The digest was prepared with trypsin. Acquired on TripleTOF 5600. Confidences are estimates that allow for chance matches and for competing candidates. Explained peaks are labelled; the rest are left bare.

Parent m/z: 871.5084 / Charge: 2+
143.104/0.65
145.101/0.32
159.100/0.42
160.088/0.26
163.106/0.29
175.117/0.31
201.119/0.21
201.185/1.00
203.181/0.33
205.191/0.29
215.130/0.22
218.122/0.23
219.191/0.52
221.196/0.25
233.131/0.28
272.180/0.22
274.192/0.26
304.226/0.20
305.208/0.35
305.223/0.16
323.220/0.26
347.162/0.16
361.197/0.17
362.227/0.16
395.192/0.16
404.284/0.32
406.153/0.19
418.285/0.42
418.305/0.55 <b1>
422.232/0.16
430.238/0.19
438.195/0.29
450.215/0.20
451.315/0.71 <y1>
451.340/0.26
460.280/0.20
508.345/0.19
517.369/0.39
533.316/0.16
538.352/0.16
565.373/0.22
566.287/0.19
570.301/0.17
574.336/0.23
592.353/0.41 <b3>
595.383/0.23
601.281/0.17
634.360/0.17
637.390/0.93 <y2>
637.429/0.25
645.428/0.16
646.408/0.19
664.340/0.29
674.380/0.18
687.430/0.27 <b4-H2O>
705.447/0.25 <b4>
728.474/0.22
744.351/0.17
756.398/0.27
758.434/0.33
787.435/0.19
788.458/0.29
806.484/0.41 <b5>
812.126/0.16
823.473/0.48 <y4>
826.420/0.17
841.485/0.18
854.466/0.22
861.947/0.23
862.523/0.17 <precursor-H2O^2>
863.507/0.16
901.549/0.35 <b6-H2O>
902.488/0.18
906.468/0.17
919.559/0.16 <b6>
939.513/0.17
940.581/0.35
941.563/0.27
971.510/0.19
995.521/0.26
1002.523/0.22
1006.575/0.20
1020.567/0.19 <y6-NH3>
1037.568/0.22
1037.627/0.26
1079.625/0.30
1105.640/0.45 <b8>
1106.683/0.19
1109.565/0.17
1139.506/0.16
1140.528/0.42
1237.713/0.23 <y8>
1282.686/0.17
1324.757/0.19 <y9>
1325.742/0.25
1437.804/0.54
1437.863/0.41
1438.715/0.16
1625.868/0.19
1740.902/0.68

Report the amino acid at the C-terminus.
Residue: lysine (K).

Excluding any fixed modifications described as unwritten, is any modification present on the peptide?
Yes: an iTRAQ 8-plex tag on the N-terminus and an iTRAQ 8-plex tag on K10.

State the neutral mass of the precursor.
It comes to 1741.002 Da, via (m/z − 1.00728) × 2.

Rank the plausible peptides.
[iTRAQ8plex]-LSSITIADWK[iTRAQ8plex] (90%)

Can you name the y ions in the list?
y1, y2, y4, y8 and y9.

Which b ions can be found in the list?
b1, b3, b4, b5, b6 and b8.